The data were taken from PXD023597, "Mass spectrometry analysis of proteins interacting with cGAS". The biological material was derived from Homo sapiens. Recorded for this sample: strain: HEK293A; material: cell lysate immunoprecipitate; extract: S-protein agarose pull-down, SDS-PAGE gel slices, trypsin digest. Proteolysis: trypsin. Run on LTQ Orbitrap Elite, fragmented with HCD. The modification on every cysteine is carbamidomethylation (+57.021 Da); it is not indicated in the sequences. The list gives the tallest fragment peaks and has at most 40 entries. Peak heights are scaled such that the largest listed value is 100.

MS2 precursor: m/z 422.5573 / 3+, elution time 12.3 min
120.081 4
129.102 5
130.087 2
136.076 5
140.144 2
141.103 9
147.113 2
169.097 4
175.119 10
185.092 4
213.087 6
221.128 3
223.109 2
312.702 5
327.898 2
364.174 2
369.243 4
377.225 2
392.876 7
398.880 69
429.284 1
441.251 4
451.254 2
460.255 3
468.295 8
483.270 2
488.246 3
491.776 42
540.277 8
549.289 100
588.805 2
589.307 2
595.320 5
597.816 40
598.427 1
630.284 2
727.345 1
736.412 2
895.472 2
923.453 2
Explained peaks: a2 (141.103), b2 (169.097), y1 (175.119), int. PD-CO (185.092), int. PD (213.087), y5++ (312.702), y6++ (377.225), y10+++ (398.880), y7++ (441.251), y4 (468.295), y8++ (491.776), y9++ (549.289), y10-H2O++ (588.805), y10-NH3++ (589.307), y10++ (597.816), y6-NH3 (736.412)
Proposed peptides: {"APDTQERPPVR": "99%"}
Mods: none; Formula: C53H88N18O18; Share of listed intensity explained: 82%; Measured neutral mass: 1264.650 Da; Order not shown by the fragments: P8-V10